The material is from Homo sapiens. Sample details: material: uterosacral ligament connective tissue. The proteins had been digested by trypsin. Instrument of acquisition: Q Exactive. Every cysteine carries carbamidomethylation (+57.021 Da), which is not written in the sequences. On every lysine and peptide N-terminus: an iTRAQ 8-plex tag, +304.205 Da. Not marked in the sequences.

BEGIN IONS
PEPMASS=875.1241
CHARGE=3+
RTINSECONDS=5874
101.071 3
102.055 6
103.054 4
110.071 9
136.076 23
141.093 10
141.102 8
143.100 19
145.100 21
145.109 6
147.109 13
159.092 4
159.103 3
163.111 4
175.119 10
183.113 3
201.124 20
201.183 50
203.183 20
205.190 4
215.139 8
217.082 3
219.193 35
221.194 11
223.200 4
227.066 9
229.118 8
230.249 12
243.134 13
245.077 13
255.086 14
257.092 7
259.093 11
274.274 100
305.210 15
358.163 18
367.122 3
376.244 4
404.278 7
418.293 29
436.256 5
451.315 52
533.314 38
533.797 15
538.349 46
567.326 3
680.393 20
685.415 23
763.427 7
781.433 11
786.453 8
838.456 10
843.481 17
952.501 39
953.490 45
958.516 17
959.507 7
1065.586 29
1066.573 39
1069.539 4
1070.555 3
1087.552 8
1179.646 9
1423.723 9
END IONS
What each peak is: 451.32 y1 +K, 538.35 y2 +S, 685.42 y3 +F, 786.45 y4 +T, 843.48 y5 +G, 958.52 y6 +D, 1087.55 y7 +E, 418.29 b1 +L, 533.31 b2 +D, 680.39 b3 +F, 781.43 b4 +T, 838.46 b5 +G, 953.49 b6 +N[Deamidated], 1066.57 b7 +L, 1179.65 b8 +I, 1423.72 b10 +ED, 1069.54 y7-18, 763.43 b4-18, 102.06 immonium E, 305.21 cleaved tag
Proposed sequence: LDFTGN[Deamidated]LIEDIEDGTFSK [0.95]
Modified residues: deamidation on N6
Molecular formula: C103[13C]14H183N25[15N]2O40
Calculated mass: 2622.3526 Da
Explained intensity: 40%
Bond coverage: 16 of 17
Taxon: Homo sapiens
Observed mass: 2622.350 Da
Order not fixed by the main ion series: E9-D10